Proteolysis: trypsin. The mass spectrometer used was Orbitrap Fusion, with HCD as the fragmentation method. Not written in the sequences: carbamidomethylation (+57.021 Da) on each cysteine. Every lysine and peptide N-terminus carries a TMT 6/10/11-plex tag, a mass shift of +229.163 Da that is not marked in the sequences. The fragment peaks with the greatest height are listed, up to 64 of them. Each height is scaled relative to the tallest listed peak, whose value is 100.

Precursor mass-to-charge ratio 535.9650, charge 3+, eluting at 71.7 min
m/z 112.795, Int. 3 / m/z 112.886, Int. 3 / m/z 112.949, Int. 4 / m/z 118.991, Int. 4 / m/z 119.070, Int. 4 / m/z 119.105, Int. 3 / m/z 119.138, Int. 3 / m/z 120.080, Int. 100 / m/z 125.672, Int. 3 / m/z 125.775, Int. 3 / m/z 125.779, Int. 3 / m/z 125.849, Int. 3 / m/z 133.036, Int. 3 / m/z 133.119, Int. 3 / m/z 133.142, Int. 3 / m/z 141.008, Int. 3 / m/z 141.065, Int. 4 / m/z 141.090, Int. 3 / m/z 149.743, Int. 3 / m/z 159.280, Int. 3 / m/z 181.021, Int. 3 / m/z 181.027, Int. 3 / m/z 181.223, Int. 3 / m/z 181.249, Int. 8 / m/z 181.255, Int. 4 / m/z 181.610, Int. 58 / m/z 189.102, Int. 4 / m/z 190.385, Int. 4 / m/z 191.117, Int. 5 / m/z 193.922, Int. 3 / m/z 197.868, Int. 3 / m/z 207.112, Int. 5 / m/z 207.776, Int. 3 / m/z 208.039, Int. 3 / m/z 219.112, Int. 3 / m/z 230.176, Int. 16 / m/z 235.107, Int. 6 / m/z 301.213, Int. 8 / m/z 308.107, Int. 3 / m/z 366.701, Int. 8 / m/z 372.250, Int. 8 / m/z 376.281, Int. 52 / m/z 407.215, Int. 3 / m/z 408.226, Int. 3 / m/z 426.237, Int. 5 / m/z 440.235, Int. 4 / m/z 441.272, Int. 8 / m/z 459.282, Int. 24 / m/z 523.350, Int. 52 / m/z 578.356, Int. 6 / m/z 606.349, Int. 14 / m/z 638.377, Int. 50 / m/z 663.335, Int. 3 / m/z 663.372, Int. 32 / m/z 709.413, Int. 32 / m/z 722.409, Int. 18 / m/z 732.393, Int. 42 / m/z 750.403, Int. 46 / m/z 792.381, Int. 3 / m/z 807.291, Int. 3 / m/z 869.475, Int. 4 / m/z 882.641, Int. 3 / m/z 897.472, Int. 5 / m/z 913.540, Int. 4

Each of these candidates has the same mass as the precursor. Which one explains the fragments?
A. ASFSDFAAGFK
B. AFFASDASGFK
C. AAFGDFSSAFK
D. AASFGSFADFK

(D)
Series b and y, matched ions: 3 for A, 3 for B, 4 for C and 11 for D.

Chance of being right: 99%
Matched peaks:
y1 +K: 376.28
y2 +F: 523.35
y3 +D: 638.38
y4 +A: 709.41
b1 +A: 301.21
b2 +A: 372.25
b3 +S: 459.28
b4 +F: 606.35
b5 +G: 663.37
b6 +S: 750.40
b7 +F: 897.47
b3-H2O: 441.27
b6-H2O: 732.39
a4: 578.36
a6: 722.41
a7: 869.48
int. SF: 235.11
immonium F: 120.08